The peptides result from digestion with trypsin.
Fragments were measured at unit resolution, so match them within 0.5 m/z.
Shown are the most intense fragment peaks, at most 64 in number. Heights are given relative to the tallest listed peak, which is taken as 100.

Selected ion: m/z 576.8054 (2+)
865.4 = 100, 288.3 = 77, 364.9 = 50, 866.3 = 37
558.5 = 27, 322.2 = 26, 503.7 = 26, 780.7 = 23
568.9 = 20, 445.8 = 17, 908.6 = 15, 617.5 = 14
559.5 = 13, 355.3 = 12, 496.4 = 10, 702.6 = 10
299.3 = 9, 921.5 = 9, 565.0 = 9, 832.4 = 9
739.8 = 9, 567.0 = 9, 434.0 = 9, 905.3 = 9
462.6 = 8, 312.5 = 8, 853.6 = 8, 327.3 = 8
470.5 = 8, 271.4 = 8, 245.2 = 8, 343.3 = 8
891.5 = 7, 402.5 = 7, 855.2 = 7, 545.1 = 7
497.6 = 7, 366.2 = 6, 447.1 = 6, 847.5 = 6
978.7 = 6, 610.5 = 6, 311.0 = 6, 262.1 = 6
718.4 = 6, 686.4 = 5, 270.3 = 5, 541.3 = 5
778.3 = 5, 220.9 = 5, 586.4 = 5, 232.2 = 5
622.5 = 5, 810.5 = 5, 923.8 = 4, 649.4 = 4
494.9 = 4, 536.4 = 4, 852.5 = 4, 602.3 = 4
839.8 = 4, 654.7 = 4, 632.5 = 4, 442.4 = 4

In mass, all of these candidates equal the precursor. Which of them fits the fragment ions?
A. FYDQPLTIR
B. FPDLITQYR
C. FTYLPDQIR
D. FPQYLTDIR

Choice D (FPQYLTDIR). Matched b and y ions stand at 5 for A, 6 for B, 5 for C and 10 for D.

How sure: very high
Assignments: b2 (245.2); y2-H2O (270.3); y2 (288.3); b3-H2O (355.3); y7-H2O++ (445.8); y8++ (503.7); b4 (536.4); y5 (617.5); b5-NH3 (632.5); b5 (649.4); b7-H2O (847.5); b7 (865.4); b7 isotope (866.3); y7-NH3 (891.5); y7 (908.6); b8 (978.7)